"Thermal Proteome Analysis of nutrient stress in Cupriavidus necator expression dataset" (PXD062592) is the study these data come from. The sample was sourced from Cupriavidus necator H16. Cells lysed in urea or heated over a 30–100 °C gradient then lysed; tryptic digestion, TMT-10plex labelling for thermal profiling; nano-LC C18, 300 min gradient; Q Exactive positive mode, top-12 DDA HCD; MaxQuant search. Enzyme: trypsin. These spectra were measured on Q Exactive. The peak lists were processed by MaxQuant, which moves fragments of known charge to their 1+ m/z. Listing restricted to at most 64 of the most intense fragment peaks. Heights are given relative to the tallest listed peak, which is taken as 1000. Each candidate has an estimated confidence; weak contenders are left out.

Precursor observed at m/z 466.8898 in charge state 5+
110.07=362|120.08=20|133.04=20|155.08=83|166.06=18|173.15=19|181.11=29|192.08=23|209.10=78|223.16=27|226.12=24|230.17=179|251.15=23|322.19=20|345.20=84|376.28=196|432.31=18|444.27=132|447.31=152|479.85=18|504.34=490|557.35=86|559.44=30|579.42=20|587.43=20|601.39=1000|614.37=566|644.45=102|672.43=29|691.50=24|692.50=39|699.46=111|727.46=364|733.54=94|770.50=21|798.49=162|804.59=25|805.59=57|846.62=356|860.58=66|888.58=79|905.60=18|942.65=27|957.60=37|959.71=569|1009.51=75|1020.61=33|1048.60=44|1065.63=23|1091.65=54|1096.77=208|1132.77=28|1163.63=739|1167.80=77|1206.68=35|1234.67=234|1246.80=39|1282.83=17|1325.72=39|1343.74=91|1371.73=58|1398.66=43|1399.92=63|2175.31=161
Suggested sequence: [TMT6plex]-K[TMT6plex]GPFC[Carbamidomethyl]DAHLLK[TMT6plex]K[TMT6plex]
Posterior probability: 99%
Theoretical neutral mass: 2329.4116 Da
Precursor error: +0.4 ppm
From protein: Small ribosomal subunit protein uS19 (rpsS, Q0K623)
Residues: 7-18
Neutral mass: 2329.413 Da
Order not fixed by the main ion series: P3-F4
Matched peaks: 110.07 is immonium H | 120.08 is immonium F | 133.04 is immonium C(cam) | 155.08 is int GP | 181.11 is int AH-CO | 209.10 is int AH | 223.16 is int HL-CO | 230.17 is cleaved tag | 251.15 is int HL | 322.19 is int AHL | 376.28 is y1 | 559.44 is a1 | 587.43 is b1 | 644.45 is b2 | 733.54 is y2 | 846.62 is y3 | 860.58 is a4 | 888.58 is b4 | 959.71 is y4 | 1020.61 is a5 | 1048.60 is b5 | 1096.77 is y5 | 1163.63 is b6 | 1167.80 is y6 | 1206.68 is a7 | 1234.67 is b7 | 1282.83 is y7 | 1343.74 is a8 | 1371.73 is b8